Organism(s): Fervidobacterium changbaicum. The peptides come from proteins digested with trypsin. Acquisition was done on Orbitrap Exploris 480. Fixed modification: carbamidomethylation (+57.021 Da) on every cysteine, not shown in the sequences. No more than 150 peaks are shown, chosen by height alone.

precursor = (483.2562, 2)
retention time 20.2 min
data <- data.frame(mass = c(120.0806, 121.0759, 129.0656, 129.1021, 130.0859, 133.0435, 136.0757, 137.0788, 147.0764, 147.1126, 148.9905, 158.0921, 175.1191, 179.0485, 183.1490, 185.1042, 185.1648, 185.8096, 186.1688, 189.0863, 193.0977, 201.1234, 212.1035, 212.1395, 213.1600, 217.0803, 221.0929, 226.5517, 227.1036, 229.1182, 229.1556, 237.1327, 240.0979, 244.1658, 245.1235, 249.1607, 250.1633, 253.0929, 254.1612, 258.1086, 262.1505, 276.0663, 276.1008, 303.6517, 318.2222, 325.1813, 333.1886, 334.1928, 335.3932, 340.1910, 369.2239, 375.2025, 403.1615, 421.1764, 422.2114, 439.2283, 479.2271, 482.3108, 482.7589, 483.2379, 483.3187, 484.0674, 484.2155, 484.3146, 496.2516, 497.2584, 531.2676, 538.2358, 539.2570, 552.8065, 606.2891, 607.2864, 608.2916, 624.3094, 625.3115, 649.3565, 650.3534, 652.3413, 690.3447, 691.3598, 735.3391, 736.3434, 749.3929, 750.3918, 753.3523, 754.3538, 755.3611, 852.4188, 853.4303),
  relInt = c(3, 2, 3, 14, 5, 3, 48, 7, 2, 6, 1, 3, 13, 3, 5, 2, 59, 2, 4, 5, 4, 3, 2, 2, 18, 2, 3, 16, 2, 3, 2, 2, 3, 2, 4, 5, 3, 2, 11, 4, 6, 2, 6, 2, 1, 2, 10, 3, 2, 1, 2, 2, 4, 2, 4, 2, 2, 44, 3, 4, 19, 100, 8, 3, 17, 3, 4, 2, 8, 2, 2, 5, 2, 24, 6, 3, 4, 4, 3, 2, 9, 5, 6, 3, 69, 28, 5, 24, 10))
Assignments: 175.1191 (y1 +R); 262.1505 (y2 +S); 333.1886 (y3 +A); 496.2516 (y4 +Y); 624.3094 (y5 +Q); 753.3523 (y6 +E); 852.4188 (y7 +V); 213.1600 (b2 +IV); 158.0921 (y1-NH3); 245.1235 (y2-NH3); 479.2271 (y4-NH3); 607.2864 (y5-NH3); 303.6517 (y5-H2O(2+)); 735.3391 (y6-H2O); 185.1648 (a2); 201.1234 (int. VE-CO); 229.1182 (int. VE); 240.0979 (int. EQ-H2O); 258.1086 (int. EQ); 136.0757 (Y immonium); 137.0788 (Y immonium 13C); 186.1688 (a2 13C); 334.1928 (y3 13C); 497.2584 (y4 13C); 608.2916 (y5-NH3 13C); 625.3115 (y5 13C); 736.3434 (y6-H2O 13C); 754.3538 (y6 13C); 755.3611 (y6 13C2)
Ranked matches:
- IVEQYASR, 0.99
Molecular formula: C42H68N12O14
Monoisotopic mass: 964.4978 Da
Precursor error: +0.1 ppm
Organism: Fervidobacterium changbaicum